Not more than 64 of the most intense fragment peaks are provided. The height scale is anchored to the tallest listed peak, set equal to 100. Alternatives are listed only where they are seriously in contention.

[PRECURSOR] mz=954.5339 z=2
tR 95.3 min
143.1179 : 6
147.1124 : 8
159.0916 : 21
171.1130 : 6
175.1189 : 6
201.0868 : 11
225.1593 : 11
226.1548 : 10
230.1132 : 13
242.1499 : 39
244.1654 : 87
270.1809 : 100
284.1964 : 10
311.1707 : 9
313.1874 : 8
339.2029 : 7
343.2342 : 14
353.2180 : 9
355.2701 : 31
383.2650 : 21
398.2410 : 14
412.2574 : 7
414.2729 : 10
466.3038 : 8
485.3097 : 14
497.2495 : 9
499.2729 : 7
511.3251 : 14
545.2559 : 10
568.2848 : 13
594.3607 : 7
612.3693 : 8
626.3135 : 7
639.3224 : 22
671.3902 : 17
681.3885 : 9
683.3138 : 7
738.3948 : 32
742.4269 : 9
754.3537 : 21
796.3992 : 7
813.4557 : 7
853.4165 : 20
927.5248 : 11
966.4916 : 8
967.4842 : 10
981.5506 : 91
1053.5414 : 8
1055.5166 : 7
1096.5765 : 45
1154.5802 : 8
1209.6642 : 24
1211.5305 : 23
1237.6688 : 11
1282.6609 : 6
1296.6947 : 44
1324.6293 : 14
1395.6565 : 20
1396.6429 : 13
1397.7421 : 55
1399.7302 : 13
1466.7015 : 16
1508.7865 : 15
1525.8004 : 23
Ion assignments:
mz,ion
147.1124,y1
244.1654,y2
343.2342,y3
414.2729,y4
485.3097,y5
671.3902,y6
742.4269,y7
813.4557,y8
981.5506,y10
1096.5765,y11
1209.6642,y12
1296.6947,y13
1397.7421,y14
1525.8004,y15
270.1809,b3
383.2650,b4
511.3251,b5
612.3693,b6
927.5248,b9
1237.6688,b13
226.1548,y2-H2O
1508.7865,y15-NH3
594.3607,b6-H2O
681.3885,b7-H2O
355.2701,a4
143.1179,internal-GI-CO
171.1130,internal-GI
230.1132,internal-QT
242.1499,internal-IQ
284.1964,internal-GII
311.1707,internal-PAAA
339.2029,internal-AAVP
412.2574,internal-GIIQ
497.2495,internal-PAAAW
568.2848,internal-PAAAWA
159.0916,W immonium
Top candidate: VGIIQTSLDPAAAWAAVPK (prob. 99%)
Molecular formula: C88H142N22O25; Theoretical neutral mass: 1907.0516 Da; Mass error: +0.8 ppm; Intensity explained: 70%; Bonds covered: 15 of 18; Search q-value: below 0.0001; From protein: Carbon-nitrogen hydrolase family protein (Pden_0448, A1AZ68); Location: 15-33; Taxon: Paracoccus denitrificans; Measured neutral mass: 1907.053 Da; Residues whose order the peaks leave open: V1-I3, P10-A11

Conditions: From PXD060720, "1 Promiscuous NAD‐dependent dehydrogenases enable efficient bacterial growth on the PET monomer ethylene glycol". The sample under study is from Paracoccus denitrificans SD1. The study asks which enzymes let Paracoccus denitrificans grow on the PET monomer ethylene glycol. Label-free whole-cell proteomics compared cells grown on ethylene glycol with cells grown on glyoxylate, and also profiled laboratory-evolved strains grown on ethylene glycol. Conditions of this sample: material: cells. The protein sample was treated with trypsin for digestion. The fragmentation method was HCD, and the measurements were made on Orbitrap Exploris 480.